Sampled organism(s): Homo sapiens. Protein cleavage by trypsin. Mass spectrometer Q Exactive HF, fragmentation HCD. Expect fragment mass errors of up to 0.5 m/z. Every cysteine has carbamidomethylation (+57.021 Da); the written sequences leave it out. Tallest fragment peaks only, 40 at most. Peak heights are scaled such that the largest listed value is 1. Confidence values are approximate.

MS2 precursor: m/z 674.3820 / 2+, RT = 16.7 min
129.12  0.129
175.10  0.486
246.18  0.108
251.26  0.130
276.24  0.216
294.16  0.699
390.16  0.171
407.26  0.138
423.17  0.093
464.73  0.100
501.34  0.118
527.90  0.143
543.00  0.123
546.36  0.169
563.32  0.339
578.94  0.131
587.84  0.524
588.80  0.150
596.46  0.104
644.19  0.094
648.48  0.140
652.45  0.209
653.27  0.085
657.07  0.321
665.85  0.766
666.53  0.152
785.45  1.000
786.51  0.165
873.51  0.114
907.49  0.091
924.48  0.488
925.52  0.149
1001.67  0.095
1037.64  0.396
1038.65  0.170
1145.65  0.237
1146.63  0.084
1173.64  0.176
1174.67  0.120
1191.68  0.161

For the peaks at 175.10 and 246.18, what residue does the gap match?
Delta = 71.08; match: alanine (A) (residue mass 71.04).

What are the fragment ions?
y1+ at 175.10 | y2+ at 246.18 | y7+ at 785.45 | y9++ at 527.90 | y10+ at 1191.68 | y10++ at 596.46 | b3+ at 294.16 | b4+ at 407.26 | b5+ at 563.32 | b8+ at 873.51 | b9+ at 1001.67 | b9++ at 501.34 | b11+ at 1173.64 | y8-NH3+ at 924.48 | b3-H2O+ at 276.24 | b5-NH3+ at 546.36 | a2+ at 129.12 | a11+ at 1145.65 | precursor-H2O++ at 665.85 | y7+ 13C at 786.51 | y8-NH3+ 13C at 925.52

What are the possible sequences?
GVHLRPVNQTAR
ID confidence: 0.99
Lower-ranked matches: none in contention

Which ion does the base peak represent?
The ion y7+ accounts for m/z 785.45: the last 7 residues (PVNQTAR), charge 1+.

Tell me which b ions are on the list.
b3, b4, b5, b8, b9 and b11.

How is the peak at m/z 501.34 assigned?
m/z 501.34 = b9++; the first 9 residues (GVHLRPVNQ), charge 2+.

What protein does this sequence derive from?
Shootin-1 (SHTN1, A0MZ66), residues 420 to 431.